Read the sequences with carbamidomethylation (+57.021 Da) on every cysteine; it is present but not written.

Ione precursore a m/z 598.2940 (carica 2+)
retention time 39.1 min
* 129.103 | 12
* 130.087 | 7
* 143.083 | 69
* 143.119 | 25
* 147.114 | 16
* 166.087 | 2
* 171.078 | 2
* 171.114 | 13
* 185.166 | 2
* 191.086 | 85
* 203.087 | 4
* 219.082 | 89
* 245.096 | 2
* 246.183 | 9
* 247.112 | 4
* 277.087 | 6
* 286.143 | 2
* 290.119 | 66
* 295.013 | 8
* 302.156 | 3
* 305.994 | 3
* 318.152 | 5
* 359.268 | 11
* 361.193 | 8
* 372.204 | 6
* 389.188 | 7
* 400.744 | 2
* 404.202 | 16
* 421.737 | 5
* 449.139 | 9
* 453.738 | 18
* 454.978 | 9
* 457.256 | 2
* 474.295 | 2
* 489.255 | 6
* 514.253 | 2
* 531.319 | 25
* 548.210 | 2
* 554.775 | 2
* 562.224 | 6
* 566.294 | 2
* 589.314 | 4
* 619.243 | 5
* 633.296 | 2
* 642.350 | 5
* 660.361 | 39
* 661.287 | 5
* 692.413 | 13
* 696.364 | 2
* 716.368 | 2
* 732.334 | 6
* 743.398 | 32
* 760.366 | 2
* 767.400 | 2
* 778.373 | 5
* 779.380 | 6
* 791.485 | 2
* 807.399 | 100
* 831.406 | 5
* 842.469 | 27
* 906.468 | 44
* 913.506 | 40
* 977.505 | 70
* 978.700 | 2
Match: SMAVM[+15.9949]EGDLVK
Match probability: 0.99
PTMs: oxidation on M5
Matched intensity: 83%
Bond coverage: 10 of 10
Neutral mass: 1194.573 Da
Residues the ladder does not order: none
Assigned peaks:
* 129.103 | 12 <y1-H2O>
* 130.087 | 7 <y1-NH3>
* 143.083 | 69 <?>
* 143.119 | 25 <AV-CO internal>
* 147.114 | 16 <y1>
* 166.087 | 2 <?>
* 171.078 | 2 <?>
* 171.114 | 13 <AV internal>
* 185.166 | 2 <?>
* 191.086 | 85 <a2>
* 203.087 | 4 <MA internal>
* 219.082 | 89 <b2>
* 245.096 | 2 <?>
* 246.183 | 9 <y2>
* 247.112 | 4 <VM[+15.9949] internal>
* 277.087 | 6 <M[+15.9949]E internal>
* 286.143 | 2 <GDL internal>
* 290.119 | 66 <b3>
* 295.013 | 8 <?>
* 302.156 | 3 <MAV internal>
* 305.994 | 3 <?>
* 318.152 | 5 <AVM[+15.9949] internal>
* 359.268 | 11 <y3>
* 361.193 | 8 <a4>
* 372.204 | 6 <y7-CH4SO^2>
* 389.188 | 7 <b4>
* 400.744 | 2 <?>
* 404.202 | 16 <y7^2>
* 421.737 | 5 <y8-CH4SO^2>
* 449.139 | 9 <M[+15.9949]EGD internal>
* 453.738 | 18 <y8^2>
* 454.978 | 9 <?>
* 457.256 | 2 <y9-CH4SO^2>
* 474.295 | 2 <y4>
* 489.255 | 6 <y9^2>
* 514.253 | 2 <?>
* 531.319 | 25 <y5>
* 548.210 | 2 <?>
* 554.775 | 2 <y10^2>
* 562.224 | 6 <?>
* 566.294 | 2 <precursor-CH4SO^2>
* 589.314 | 4 <?>
* 619.243 | 5 <?>
* 633.296 | 2 <?>
* 642.350 | 5 <y6-H2O>
* 660.361 | 39 <y6>
* 661.287 | 5 <?>
* 692.413 | 13 <?>
* 696.364 | 2 <?>
* 716.368 | 2 <?>
* 732.334 | 6 <?>
* 743.398 | 32 <y7-CH4SO>
* 760.366 | 2 <?>
* 767.400 | 2 <?>
* 778.373 | 5 <?>
* 779.380 | 6 <?>
* 791.485 | 2 <?>
* 807.399 | 100 <y7>
* 831.406 | 5 <?>
* 842.469 | 27 <y8-CH4SO>
* 906.468 | 44 <y8>
* 913.506 | 40 <y9-CH4SO>
* 977.505 | 70 <y9>
* 978.700 | 2 <?>

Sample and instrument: The sample derives from Homo sapiens. The technique used to fragment the peptides was HCD.